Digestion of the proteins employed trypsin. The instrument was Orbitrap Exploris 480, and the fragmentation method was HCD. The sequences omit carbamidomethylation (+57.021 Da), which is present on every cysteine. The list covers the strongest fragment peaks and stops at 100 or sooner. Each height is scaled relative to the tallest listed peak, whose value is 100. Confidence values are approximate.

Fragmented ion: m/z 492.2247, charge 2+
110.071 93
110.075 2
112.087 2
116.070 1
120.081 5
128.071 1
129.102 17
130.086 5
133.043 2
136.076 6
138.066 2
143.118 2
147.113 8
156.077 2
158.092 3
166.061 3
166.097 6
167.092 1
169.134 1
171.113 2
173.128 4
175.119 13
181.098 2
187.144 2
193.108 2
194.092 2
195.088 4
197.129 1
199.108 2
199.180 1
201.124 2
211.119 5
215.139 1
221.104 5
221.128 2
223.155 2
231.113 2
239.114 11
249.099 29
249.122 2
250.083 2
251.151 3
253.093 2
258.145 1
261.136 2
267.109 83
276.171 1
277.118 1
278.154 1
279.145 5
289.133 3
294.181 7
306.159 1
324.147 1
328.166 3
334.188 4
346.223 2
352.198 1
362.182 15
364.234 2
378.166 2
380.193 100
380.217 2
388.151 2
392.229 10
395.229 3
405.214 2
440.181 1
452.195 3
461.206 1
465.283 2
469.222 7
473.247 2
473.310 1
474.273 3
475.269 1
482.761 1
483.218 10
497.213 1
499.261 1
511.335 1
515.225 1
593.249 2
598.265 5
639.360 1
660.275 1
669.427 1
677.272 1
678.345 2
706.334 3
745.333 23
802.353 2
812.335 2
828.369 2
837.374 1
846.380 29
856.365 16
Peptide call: HTFEYMR (very strong, 99%)
Modifications: none | Elemental formula: C44H62N12O12S | Calculated monoisotopic mass: 982.4331 Da | Error: +1.8 ppm | Explained intensity: 36% | Bonds covered: 6 of 6 | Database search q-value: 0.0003 | Residues the ladder does not order: none
Annotated peaks: 110.07 H immonium, 846.38 y6+, 745.33 y5+, 175.12 y1+, 239.11 b2+, 483.22 prec-H2O++, 469.22 y3+, 136.08 Y immonium, 598.27 y4+, 221.10 b2-H2O+, 211.12 a2+, 120.08 F immonium, 452.20 y3-NH3+, 158.09 y1-NH3+, 289.13 y2-NH3+, 112.09 R-NH3 immonium, 828.37 y6-H2O+, 378.17 int(TFE), 440.18 int(FEY), 497.21 b4-H2O+, 515.23 b4+, 306.16 y2+, 660.28 b5-H2O+